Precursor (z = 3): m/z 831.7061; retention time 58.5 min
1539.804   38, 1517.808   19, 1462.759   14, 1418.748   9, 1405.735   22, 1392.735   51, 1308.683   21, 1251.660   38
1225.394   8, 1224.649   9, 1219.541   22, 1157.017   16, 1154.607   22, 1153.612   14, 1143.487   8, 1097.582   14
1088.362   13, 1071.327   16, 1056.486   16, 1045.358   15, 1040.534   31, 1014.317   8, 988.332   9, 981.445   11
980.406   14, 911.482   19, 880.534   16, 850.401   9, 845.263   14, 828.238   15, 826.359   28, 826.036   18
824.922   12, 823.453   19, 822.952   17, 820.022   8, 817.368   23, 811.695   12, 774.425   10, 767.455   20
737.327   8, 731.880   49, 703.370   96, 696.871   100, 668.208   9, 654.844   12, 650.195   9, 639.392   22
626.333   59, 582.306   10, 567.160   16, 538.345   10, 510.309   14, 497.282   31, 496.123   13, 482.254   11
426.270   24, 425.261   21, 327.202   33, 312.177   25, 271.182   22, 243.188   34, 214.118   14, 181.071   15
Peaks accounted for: y2 +HR (312.177), y3 +L (425.261), y4 +L (538.345), y5 +T (639.392), y6 +Q (767.455), y7 +L (880.534), y9 +GC[Carbamidomethyl] (1097.582), y10 +G (1154.607), y11 +P (1251.660), y11^2 (626.333), y12 +G (1308.683), y12^2 (654.844), y13 +P (1405.735), y13^2 (703.370), y14 +G (1462.759), y14^2 (731.880), y15^2 +W (824.922), y21^2 (1157.017), b1 +[Carbamyl]-H (181.071), b7 (845.263), b9 +WG (1088.362)
ID: [Carbamyl]-HGC[Carbamidomethyl]DATC[Carbamidomethyl]WGPGPGGC[Carbamidomethyl]LQTLLHR - 99%
Modified residues: carbamylation on the N-terminus, carbamidomethylation on C3, carbamidomethylation on C7 and carbamidomethylation on C15; Calculated mass: 2492.0896 Da; Share of listed intensity explained: 39%; Cleavages seen: 14 of 21; From protein: Rabankyrin-5 (ANKFY1, Q9P2R3); Species: Homo sapiens; Neutral mass: 2492.096 Da; Residues whose order the peaks leave open: G2-C7, G14-C15, H21-R22

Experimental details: The sample comes from Homo sapiens. Recorded for this sample: strain: BT-474; material: cultured breast cancer cells; extract: full proteome, hydrophilic strong anion exchange fractionation; fraction: 6. The protease used was trypsin. Note that fragmentation was by HCD.